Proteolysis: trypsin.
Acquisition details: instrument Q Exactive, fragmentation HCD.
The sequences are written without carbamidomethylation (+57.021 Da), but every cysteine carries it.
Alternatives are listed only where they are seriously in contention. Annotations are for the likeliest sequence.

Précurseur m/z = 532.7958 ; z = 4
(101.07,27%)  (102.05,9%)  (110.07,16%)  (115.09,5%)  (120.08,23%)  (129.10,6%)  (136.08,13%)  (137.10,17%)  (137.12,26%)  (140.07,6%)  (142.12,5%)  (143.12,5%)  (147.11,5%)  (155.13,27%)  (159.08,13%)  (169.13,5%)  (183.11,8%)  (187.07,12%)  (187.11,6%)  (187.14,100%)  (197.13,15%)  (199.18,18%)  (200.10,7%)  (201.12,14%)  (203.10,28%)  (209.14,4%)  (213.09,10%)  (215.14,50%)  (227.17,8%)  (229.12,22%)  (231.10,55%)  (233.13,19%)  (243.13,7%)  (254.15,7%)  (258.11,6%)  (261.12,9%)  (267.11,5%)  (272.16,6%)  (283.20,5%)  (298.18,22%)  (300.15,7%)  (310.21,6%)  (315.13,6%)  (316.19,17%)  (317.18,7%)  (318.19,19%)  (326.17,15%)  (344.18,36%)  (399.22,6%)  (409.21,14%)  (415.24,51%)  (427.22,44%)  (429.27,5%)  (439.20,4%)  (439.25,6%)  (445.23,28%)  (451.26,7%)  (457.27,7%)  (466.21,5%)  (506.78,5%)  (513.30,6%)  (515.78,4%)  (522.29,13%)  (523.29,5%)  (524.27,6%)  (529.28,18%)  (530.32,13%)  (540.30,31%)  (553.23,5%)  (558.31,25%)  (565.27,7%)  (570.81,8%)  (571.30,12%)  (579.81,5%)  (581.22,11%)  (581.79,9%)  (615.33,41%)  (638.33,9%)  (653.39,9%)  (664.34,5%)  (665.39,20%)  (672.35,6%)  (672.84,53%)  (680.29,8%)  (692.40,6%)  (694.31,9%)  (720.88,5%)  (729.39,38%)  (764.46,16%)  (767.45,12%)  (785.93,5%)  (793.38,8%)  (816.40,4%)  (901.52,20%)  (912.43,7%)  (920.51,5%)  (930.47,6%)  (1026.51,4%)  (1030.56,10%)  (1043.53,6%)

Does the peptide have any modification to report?
Yes, as follows: a heavy SILAC label on K14 and a heavy SILAC label on K18.

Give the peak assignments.
101.07 is Imm-Q; 102.05 is Imm-E; 110.07 is Imm-H; 136.08 is Imm-Y; 137.12 is y1-H2O; 155.13 is y1; 159.08 is internal DA-CO; 187.07 is internal DA; 187.14 is a2; 197.13 is b2-H2O; 199.18 is internal LI-CO; 200.10 is internal AQ; 201.12 is internal LD-CO; 203.10 is internal TE-CO; 213.09 is internal TE-H2O; 215.14 is b2; 227.17 is internal LI; 229.12 is internal LD; 231.10 is internal TE; 233.13 is internal PY-CO; 243.13 is internal EL; 258.11 is internal QE; 261.12 is internal PY; 267.11 is internal EH; 298.18 is b3-H2O; 315.13 is internal DAQ; 316.19 is b3; 318.19 is y2; 326.17 is internal LTE-H2O; 344.18 is internal LTE; 415.24 is y3; 427.22 is b4-H2O; 445.23 is b4; 451.26 is y7^2; 466.21 is internal AQEH; 506.78 is y8-H2O^2; 515.78 is y8^2; 529.28 is y4; 530.32 is a5; 540.30 is b5-H2O; 558.31 is b5; 570.81 is y9-H2O^2; 571.30 is y9-NH3^2; 579.81 is y9^2; 615.33 is y10^2; 653.39 is b6-H2O; 664.34 is y11-NH3^2; 665.39 is y5; 672.84 is y11^2; 720.88 is y12-NH3^2; 729.39 is y12^2; 764.46 is y6; 785.93 is y13^2; 901.52 is y7; 1030.56 is y8

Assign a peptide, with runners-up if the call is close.
TLTELILDAQEHVK[+8.0142]NPYK[+8.0142]
Est. probability: 99%

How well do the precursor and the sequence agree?
Computed m/z 532.7959, giving -0.3 ppm error.

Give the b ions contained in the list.
b2, b3, b4 and b5.